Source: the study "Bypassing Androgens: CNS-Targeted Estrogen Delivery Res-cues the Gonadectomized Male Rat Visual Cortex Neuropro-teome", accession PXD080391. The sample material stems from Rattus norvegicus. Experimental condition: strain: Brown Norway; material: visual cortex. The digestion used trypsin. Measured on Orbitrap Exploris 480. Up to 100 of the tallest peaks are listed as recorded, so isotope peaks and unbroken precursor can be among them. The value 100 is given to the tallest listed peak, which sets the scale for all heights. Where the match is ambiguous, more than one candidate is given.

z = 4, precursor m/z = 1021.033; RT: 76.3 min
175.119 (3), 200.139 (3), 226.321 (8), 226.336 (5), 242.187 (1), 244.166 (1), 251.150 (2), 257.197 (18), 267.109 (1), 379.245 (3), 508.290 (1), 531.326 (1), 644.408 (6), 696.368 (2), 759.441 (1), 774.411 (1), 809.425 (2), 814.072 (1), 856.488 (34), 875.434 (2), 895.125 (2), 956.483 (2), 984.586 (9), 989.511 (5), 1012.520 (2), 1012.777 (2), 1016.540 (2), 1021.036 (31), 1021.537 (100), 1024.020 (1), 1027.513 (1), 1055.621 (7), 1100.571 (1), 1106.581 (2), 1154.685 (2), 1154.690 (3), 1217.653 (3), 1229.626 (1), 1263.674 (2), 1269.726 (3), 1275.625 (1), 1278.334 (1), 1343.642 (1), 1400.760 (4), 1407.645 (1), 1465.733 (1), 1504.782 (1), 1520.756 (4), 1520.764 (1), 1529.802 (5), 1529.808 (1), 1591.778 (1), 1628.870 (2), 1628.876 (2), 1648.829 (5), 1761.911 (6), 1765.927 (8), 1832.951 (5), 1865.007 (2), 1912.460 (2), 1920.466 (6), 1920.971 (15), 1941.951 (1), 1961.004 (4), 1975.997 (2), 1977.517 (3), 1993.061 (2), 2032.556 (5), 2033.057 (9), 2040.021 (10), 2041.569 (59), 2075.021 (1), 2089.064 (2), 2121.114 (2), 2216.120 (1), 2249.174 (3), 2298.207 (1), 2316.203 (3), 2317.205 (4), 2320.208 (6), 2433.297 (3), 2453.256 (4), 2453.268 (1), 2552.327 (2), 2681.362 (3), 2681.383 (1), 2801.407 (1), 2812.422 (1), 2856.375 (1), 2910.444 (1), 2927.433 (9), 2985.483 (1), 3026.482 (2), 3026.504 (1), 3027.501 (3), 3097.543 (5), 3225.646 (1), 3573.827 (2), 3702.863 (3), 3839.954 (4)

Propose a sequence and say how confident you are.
{"KIHEEEVRELQEQLAQQQVHVEMDVAKPDLTAALR": "99%"}

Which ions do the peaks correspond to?
175.119 = y_1, 200.139 = int AK, 242.187 = b_2, 251.150 = int IH, 267.109 = int HE, 379.245 = b_3, 508.290 = b_4, 531.326 = y_5, 644.408 = y_6, 696.368 = b_11++, 759.441 = y_7, 856.488 = y_8, 984.586 = y_9, 1016.540 = precursor-H2O++++, 1021.036 = precursor++++, 1055.621 = y_10, 1154.690 = y_11, 1263.674 = b_10, 1269.726 = y_12, 1400.760 = y_13, 1520.764 = b_12, 1529.802 = y_14, 1628.870 = y_15, 1648.829 = b_13, 1761.911 = b_14, 1765.927 = y_16, 1832.951 = b_15, 1865.007 = y_17, 1920.466 = y_33++, 1920.971 = y_33++ iso1, 1961.004 = b_16, 1993.061 = y_18, 2089.064 = b_17, 2121.114 = y_19, 2249.174 = y_20, 2298.207 = b_19-H2O, 2316.203 = b_19, 2317.205 = b_19 iso1, 2320.208 = y_21, 2433.297 = y_22, 2453.256 = b_20, 2552.327 = b_21, 2681.362 = b_22, 2801.407 = y_25-NH3, 2812.422 = b_23, 2927.433 = b_24, 3026.504 = b_25, 3027.501 = b_25 iso1, 3097.543 = b_26, 3225.646 = b_27, 3573.827 = y_31, 3702.863 = y_32, 3839.954 = y_33